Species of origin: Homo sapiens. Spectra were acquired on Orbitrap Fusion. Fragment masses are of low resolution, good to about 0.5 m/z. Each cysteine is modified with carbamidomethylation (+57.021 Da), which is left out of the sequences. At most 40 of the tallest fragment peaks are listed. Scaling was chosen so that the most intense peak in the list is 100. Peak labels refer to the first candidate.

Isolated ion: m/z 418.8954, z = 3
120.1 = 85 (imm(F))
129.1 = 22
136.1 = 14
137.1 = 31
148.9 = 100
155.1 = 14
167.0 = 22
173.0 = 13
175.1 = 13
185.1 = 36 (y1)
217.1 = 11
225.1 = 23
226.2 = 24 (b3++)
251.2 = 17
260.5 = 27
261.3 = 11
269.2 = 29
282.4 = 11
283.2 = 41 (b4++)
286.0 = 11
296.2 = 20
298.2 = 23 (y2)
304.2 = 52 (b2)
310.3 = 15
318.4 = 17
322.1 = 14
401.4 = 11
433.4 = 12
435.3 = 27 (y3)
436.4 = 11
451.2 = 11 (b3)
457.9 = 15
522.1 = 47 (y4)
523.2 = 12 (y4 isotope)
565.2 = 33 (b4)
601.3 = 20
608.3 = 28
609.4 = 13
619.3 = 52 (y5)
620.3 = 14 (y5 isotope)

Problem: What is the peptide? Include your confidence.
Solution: R(+10)HFNAPSHIR(+10)
Certainty: high
Next best: none

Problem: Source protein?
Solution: Large ribosomal subunit protein uL24 (RPL26, P61254), residues 17 to 26.